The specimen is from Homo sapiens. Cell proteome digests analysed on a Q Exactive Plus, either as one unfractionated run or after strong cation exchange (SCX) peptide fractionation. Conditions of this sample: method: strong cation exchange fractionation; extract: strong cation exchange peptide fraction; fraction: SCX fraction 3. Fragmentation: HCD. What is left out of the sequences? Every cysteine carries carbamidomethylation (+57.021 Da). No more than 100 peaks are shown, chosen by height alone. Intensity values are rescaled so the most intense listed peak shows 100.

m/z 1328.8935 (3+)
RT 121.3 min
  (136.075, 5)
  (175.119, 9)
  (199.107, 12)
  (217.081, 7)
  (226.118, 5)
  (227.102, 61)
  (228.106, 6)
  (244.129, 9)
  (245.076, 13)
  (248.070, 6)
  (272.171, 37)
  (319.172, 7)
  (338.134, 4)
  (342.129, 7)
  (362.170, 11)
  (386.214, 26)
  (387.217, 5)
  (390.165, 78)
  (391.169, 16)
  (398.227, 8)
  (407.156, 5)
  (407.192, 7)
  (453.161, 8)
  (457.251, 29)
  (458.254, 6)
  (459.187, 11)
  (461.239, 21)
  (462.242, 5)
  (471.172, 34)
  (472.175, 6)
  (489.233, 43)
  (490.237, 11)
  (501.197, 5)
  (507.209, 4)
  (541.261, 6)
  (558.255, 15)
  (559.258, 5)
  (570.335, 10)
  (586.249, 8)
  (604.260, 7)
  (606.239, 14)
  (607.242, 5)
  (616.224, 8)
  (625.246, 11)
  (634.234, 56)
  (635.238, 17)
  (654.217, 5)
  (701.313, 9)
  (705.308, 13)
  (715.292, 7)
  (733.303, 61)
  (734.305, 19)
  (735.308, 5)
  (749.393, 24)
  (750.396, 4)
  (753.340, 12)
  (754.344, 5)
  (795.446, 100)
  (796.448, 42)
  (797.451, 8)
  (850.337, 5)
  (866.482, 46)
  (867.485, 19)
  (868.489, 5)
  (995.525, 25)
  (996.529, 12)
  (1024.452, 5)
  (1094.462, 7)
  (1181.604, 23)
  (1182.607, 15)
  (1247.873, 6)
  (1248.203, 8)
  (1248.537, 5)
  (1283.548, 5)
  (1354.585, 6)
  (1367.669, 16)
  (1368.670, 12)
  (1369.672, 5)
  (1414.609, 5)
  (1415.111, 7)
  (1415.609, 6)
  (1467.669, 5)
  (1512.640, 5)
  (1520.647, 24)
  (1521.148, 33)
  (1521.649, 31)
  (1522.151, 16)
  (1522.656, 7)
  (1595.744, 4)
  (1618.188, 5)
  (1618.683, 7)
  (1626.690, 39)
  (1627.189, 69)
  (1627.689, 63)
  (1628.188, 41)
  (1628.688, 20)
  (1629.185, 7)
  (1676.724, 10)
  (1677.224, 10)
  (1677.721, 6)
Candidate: DEPEYVPDPDAEKPEDWDEDMDGEWEAPQIANPR, probability 0.99
Modified residues: none
Molecular formula: C172H242N42O66S
Monoisotopic mass: 3983.6592 Da
Cleavages seen: 17 of 33
Protein: Calnexin (CANX, P27824)
Residues: 326-359
Taxon: Homo sapiens
Measured neutral mass: 3983.659 Da
Order not shown by the fragments: D1-E2, P7-D8, P9-D10, A11-D22, G23-E24, P28-Q29
Peak labels: 136.075: Imm-Y, 175.119: y1, 199.107: int(EP-28), 217.081: a2, 226.118: int(PQ), 227.102: int(EP), 228.106: int(EP) iso1, 245.076: b2, 272.171: y2, 342.129: b3, 386.214: y3, 387.217: y3 iso1, 390.165: int(PEY), 391.169: int(PEY) iso1, 398.227: y7^2, 453.161: b4-18, 457.251: y4, 458.254: y4 iso1, 471.172: b4, 472.175: b4 iso1, 489.233: int(PEYV), 490.237: int(PEYV) iso1, 541.261: int(PDAEK), 570.335: y5, 606.239: a5, 607.242: a5 iso1, 616.224: b5-18, 625.246: int(PDPDAE), 634.234: b5, 635.238: b5 iso1, 701.313: int(PEYVPD), 705.308: a6, 715.292: b6-18, 733.303: b6, 734.305: b6 iso1, 735.308: b6 iso2, 795.446: y7, 796.448: y7 iso1, 797.451: y7 iso2, 866.482: y8, 867.485: y8 iso1, 868.489: y8 iso2, 995.525: y9, 996.529: y9 iso1, 1181.604: y10, 1182.607: y10 iso1, 1367.669: y12, 1368.670: y12 iso1, 1369.672: y12 iso2, 1414.609: y24^2, 1415.111: y24^2 iso1, 1415.609: y24^2 iso2, 1520.647: y26^2, 1521.148: y26^2 iso1, 1521.649: y26^2 iso2, 1522.151: y26^2 iso3, 1626.690: y28^2, 1627.189: y28^2 iso1, 1627.689: y28^2 iso2, 1628.188: y28^2 iso3